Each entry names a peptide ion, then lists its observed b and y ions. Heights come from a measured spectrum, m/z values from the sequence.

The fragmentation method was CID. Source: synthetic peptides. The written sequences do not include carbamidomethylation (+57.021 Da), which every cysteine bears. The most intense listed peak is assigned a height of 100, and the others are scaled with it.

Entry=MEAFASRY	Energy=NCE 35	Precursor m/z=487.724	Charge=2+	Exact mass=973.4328
#mz I(rel) annotation
182.081 8.0 y1
261.090 50.0 b2
332.127 31.0 b3
338.182 5.0 y2
357.682 1.0 y6^2
397.187 20.0 b7^2
422.203 7.0 y7^2
425.214 20.0 y3
479.196 24.0 b4
496.251 41.0 y4
550.233 6.0 b5
637.265 1.0 b6
643.320 36.0 y5
714.357 100.0 y6
793.366 14.0 b7
843.400 11.0 y7
$$$$

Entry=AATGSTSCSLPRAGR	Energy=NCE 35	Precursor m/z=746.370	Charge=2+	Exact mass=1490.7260
#mz I(rel) annotation
232.140 14.3 y2
244.129 7.1 b3
301.151 10.7 b4
303.178 42.8 y3
388.183 10.7 b5
459.279 32.2 y4
489.230 10.7 b6
502.259 35.7 y9^2
552.783 32.2 y10^2
556.331 100.0 y5
576.262 10.7 b7
595.285 7.1 b12^2
596.299 25.0 y11^2
624.809 71.4 y12^2
630.804 7.1 b13^2
659.314 32.2 b14^2
669.415 35.7 y6
675.333 96.4 y13^2
710.852 42.8 y14^2
756.448 17.9 y7
823.325 3.6 b9
916.478 21.4 y8
936.409 14.3 b10
1003.510 28.6 y9
1033.462 7.1 b11
1104.558 17.9 y10
1189.563 50.0 b12
1191.590 3.6 y11
1248.611 7.1 y12
1260.600 17.9 b13
1317.622 46.4 b14
$$$$

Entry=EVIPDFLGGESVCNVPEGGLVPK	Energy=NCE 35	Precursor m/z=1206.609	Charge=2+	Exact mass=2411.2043
#mz I(rel) annotation
554.282 2.0 b5
570.361 3.0 y6
701.350 4.0 b6
796.456 48.0 y8
814.435 3.0 b7
871.456 1.0 b8
895.525 5.0 y9
928.477 1.0 b9
929.972 2.0 y18^2
1009.568 5.0 y10
1036.012 100.0 y20^2
1057.520 5.0 b10
1092.554 19.0 y21^2
1142.088 2.0 y22^2
1144.552 3.0 b11
1169.598 17.0 y11
1243.620 4.0 b12
1268.667 4.0 y12
1355.699 10.0 y13
1403.651 3.0 b13
1484.741 2.0 y14
1517.694 2.0 b14
1541.763 5.0 y15
1598.784 25.0 y16
1616.762 20.0 b15
1711.868 4.0 y17
1713.815 1.0 b16
1858.937 2.0 y18
$$$$

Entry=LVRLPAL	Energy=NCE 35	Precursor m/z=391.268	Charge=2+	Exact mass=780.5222
#mz I(rel) annotation
132.102 23.0 y1
203.139 2.0 y2
213.160 16.0 b2
290.202 22.0 b5^2
300.192 21.0 y3
325.721 68.0 b6^2
334.726 2.0 y6^2
369.261 8.0 b3
413.276 6.0 y4
482.345 29.0 b4
569.377 65.0 y5
579.398 3.0 b5
650.435 100.0 b6
668.445 9.0 y6
$$$$

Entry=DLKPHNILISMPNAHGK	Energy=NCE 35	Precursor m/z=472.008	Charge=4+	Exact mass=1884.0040
#mz I(rel) annotation
147.113 1.0 y1
171.100 2.0 y3^2
204.134 4.0 y2
227.637 12.0 b4^2
229.118 10.0 b2
281.138 1.0 y8^3
296.166 8.0 b5^2
312.167 55.0 y6^2
341.193 10.0 y3
348.878 2.0 b9^3
353.188 25.0 b6^2
356.527 1.0 y10^3
357.213 3.0 b3
377.687 11.0 y7^2
377.889 4.0 b10^3
394.222 18.0 y11^3
409.730 30.0 b7^2
412.230 10.0 y4
421.203 11.0 y8^2
432.236 4.0 y12^3
454.266 29.0 b4
466.272 3.0 b8^2
477.745 6.0 y9^2
491.934 4.0 b13^3
510.273 27.0 y14^3
515.613 4.0 b14^3
522.814 14.0 b9^2
526.273 15.0 y5
534.287 41.0 y10^2
552.972 36.0 y15^3
561.300 6.0 b15^3
566.330 63.0 b10^2
580.307 6.0 b16^3
590.829 11.0 y11^2
591.325 27.0 b5
623.326 100.0 y6
631.850 15.0 b11^2
647.850 10.0 y12^2
680.376 2.0 b12^2
705.368 2.0 b6
716.380 4.0 y13^2
737.398 3.0 b13^2
754.366 4.0 y7
764.906 1.0 y14^2
818.452 1.0 b7
841.398 12.0 y8
931.536 2.0 b8
954.483 1.0 y9
$$$$

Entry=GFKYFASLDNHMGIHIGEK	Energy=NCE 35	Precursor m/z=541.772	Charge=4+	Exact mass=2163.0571
#mz I(rel) annotation
195.111 1.0 y5^3
205.097 3.0 b2
232.806 2.0 y6^3
248.631 1.0 b4^2
251.813 1.0 y7^3
276.155 1.0 y2
292.164 5.0 y5^2
295.493 1.0 y8^3
322.166 1.0 b5^2
333.192 14.0 b3
341.180 4.0 y9^3
348.706 2.0 y6^2
357.684 8.0 b6^2
377.216 6.0 y7^2
379.194 33.0 y10^3
401.200 4.0 b7^2
417.536 9.0 y11^3
427.540 17.0 b11^3
442.737 8.0 y8^2
446.261 19.0 y4
455.231 21.0 y12^3
457.742 1.0 b8^2
471.220 6.0 b12^3
484.242 44.0 y13^3
490.227 2.0 b13^3
496.255 18.0 b4
507.921 15.0 y14^3
511.266 16.0 y9^2
515.256 13.0 b9^2
527.922 30.0 b14^3
556.944 7.0 y15^3
568.287 18.0 y10^2
572.277 3.0 b10^2
573.608 31.0 b15^3
583.320 8.0 y5
611.298 26.0 y16^3
625.801 67.0 y11^2
630.310 5.0 b17^3
640.807 6.0 b11^2
643.324 16.0 b5
653.996 36.0 y17^3
673.324 45.0 b18^3
682.343 48.0 y12^2
696.404 7.0 y6
703.019 12.0 y18^3
706.327 4.0 b12^2
714.361 16.0 b6
725.859 100.0 y13^2
734.838 8.0 b13^2
753.425 14.0 y7
761.378 60.0 y14^2
791.380 19.0 b14^2
801.393 13.0 b7
834.912 10.0 y15^2
859.909 9.0 b15^2
884.466 4.0 y8
914.477 3.0 b8
916.443 8.0 y16^2
1029.504 5.0 b9
$$$$